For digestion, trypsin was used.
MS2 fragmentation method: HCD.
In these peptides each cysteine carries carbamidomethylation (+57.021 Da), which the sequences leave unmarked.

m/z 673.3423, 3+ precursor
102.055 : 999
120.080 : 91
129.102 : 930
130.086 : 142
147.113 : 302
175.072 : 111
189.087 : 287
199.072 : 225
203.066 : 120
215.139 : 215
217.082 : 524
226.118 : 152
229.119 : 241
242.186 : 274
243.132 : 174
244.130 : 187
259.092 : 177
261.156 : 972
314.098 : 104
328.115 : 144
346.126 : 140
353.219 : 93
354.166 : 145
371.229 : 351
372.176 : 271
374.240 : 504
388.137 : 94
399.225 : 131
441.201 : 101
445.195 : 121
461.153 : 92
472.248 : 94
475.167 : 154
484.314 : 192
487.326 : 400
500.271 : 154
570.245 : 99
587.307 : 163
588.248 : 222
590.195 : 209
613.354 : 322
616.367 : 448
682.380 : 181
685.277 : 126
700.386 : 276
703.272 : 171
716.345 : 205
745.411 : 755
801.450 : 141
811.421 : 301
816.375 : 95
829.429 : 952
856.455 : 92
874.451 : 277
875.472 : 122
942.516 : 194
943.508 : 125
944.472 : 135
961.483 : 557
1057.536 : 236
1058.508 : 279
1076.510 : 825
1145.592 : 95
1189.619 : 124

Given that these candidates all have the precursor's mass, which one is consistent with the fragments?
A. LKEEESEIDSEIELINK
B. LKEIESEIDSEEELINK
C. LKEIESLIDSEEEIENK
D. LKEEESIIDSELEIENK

Result: B, LKEIESEIDSEEELINK. Match counts for b and y ions: 9 for A, 17 for B, 7 for C and 13 for D.

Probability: 0.99
Interpreted peaks: Imm-E = 102.055, y1-18 = 129.102, y1-17 = 130.086, y1 = 147.113, internal-DS-28 = 175.072, internal-ES-28 = 189.087, internal-ES-18 = 199.072, internal-DS = 203.066, internal-EI-28 = 215.139, internal-ES = 217.082, internal-ID = 229.119, b2 = 242.186, internal-EI = 243.132, y2-17 = 244.130, internal-EE = 259.092, y2 = 261.156, internal-ESE-18 = 328.115, internal-ESE = 346.126, b3-18 = 353.219, internal-EIE-18 = 354.166, b3 = 371.229, internal-EIE = 372.176, y3 = 374.240, internal-EEE = 388.137, internal-SEID = 445.195, internal-DSEE = 461.153, internal-SEEE = 475.167, b4 = 484.314, y4 = 487.326, internal-KEIE = 500.271, b5 = 613.354, y5 = 616.367, b6-18 = 682.380, b6 = 700.386, y6 = 745.411, b7-18 = 811.421, b7 = 829.429, y7 = 874.451, b8 = 942.516, y8 = 961.483, b9 = 1057.536, y9-18 = 1058.508, y9 = 1076.510